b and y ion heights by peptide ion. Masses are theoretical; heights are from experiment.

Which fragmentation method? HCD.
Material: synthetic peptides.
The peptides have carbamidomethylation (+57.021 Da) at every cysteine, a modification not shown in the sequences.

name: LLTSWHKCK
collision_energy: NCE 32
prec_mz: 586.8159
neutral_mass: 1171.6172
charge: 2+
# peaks
147.113 | 8 y1
227.175 | 43 b2
307.143 | 28 y2
328.223 | 8 b3
379.692 | 6 y5++
423.208 | 12 y6++
435.238 | 23 y3
473.732 | 60 y7++
513.763 | 2 b8++
530.274 | 37 y8++
572.297 | 31 y4
738.393 | 5 b6
758.377 | 20 y5
845.409 | 35 y6
866.488 | 6 b7
946.456 | 100 y7
1026.519 | 3 b8
1059.540 | 11 y8

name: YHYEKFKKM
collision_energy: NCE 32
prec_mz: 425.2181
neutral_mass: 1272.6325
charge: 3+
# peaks
150.058 | 22 y1
277.162 | 2 y4++
278.153 | 33 y2
297.121 | 3 b4++
301.130 | 100 b2
341.209 | 3 y5++
405.731 | 3 y6++
406.248 | 13 y3
464.193 | 22 b3
487.262 | 24 y7++
498.751 | 3 b7++
553.317 | 16 y4
555.792 | 35 y8++
562.798 | 5 b8++
593.235 | 8 b4
681.412 | 8 y5
721.330 | 5 b5
810.454 | 8 y6
868.399 | 3 b6
973.518 | 3 y7

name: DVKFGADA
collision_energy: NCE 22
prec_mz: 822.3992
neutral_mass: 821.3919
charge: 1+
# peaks
343.198 | 27 b3
480.209 | 57 y5
490.266 | 70 b4
547.287 | 20 b5
608.304 | 70 y6
618.325 | 72 b6
707.372 | 64 y7
733.352 | 100 b7

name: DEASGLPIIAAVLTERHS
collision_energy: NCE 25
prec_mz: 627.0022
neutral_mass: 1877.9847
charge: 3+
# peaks
106.050 | 4 y1
243.109 | 3 y2
245.077 | 83 b2
316.114 | 27 b3
399.210 | 2 y3
403.146 | 8 b4
460.167 | 2 b5
528.253 | 3 y4
548.809 | 3 y10++
573.251 | 4 b6
605.351 | 1 y11++
629.300 | 8 y5
653.878 | 85 y12++
710.420 | 13 y13++
738.930 | 48 y14++
742.384 | 8 y6
782.446 | 90 y15++
817.965 | 100 y16++
818.949 | 17 b16++
841.453 | 5 y7
887.478 | 4 b17++
912.490 | 6 y8
983.527 | 6 y9
1096.611 | 3 y10
1306.748 | 4 y12

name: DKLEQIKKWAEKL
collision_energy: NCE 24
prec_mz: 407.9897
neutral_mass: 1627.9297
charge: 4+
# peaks
451.777 | 12 y7++
462.610 | 100 y11+++
499.952 | 25 b12+++
508.319 | 12 y8++

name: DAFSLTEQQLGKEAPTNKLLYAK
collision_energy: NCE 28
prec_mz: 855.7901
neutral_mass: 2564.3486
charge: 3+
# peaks
147.113 | 6 y1
187.071 | 21 b2
218.150 | 8 y2
334.140 | 31 b3
381.213 | 11 y3
421.172 | 23 b4
494.297 | 5 y4
524.313 | 21 y9++
534.256 | 5 b5
559.832 | 14 y10++
607.381 | 4 y5
624.353 | 2 y11++
635.304 | 4 b6
659.836 | 3 b12++
688.401 | 4 y12++
716.912 | 15 y13++
724.357 | 6 b13++
735.476 | 3 y6
759.875 | 1 b14++
764.346 | 2 b7
773.454 | 10 y14++
837.483 | 11 y15++
901.512 | 29 y16++
950.567 | 3 y8
966.033 | 32 y17++
1016.557 | 100 y18++
1020.463 | 2 b9
1047.620 | 34 y9
1073.099 | 45 y19++
1116.615 | 88 y20++
1118.657 | 7 y10
1133.547 | 4 b10
1190.150 | 18 y21++
1210.129 | 2 b22++
1247.699 | 5 y11
1432.816 | 3 y13
1518.743 | 2 b14

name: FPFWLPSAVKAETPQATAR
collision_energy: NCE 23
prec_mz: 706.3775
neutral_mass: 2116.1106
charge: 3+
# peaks
245.128 | 20 b2
643.352 | 20 y6
691.360 | 20 b5
713.886 | 100 y14++
770.428 | 40 y15++
863.468 | 30 y16++
937.002 | 40 y17++
944.480 | 20 y9

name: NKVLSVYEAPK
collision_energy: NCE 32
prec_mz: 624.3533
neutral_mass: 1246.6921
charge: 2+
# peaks
147.113 | 7 y1
243.145 | 67 b2
244.166 | 62 y2
315.203 | 31 y3
342.214 | 70 b3
444.245 | 12 y4
455.298 | 14 b4
542.330 | 2 b5
567.332 | 11 y10++
607.309 | 22 y5
641.398 | 3 b6
706.377 | 10 y6
793.409 | 46 y7
804.461 | 2 b7
906.493 | 100 y8
933.504 | 2 b8
1004.541 | 4 b9
1005.562 | 67 y9

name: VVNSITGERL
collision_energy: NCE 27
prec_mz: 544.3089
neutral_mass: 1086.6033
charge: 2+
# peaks
132.102 | 8 y1
199.144 | 48 b2
288.203 | 3 y2
313.187 | 15 b3
400.219 | 14 b4
417.246 | 2 y3
445.241 | 6 y8++
474.267 | 26 y4
494.775 | 4 y9++
513.303 | 4 b5
575.315 | 94 y5
688.399 | 25 y6
775.431 | 30 y7
889.474 | 100 y8
988.542 | 7 y9

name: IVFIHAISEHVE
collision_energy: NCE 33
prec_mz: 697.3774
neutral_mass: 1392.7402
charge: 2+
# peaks
148.060 | 30 y1
213.160 | 100 b2
247.129 | 28 y2
360.228 | 75 b3
384.188 | 36 y3
461.225 | 68 y8++
473.312 | 5 b4
513.230 | 7 y4
517.767 | 35 y9++
574.317 | 61 b10++
591.301 | 37 y10++
600.262 | 21 y5
610.371 | 26 b5
623.851 | 7 b11++
640.835 | 22 y11++
681.408 | 33 b6
713.346 | 31 y6
784.384 | 56 y7
794.492 | 19 b7
881.524 | 6 b8
921.442 | 73 y8
1010.567 | 31 b9
1034.526 | 26 y9
1147.626 | 9 b10
1181.595 | 28 y10

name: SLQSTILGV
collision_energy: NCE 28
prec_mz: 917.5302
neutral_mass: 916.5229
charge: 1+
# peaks
201.123 | 27 b2
288.192 | 24 y3
329.182 | 100 b3
401.276 | 8 y4
416.214 | 27 b4
517.262 | 59 b5
589.356 | 5 y6
630.346 | 76 b6
717.414 | 8 y7
743.430 | 32 b7
800.451 | 11 b8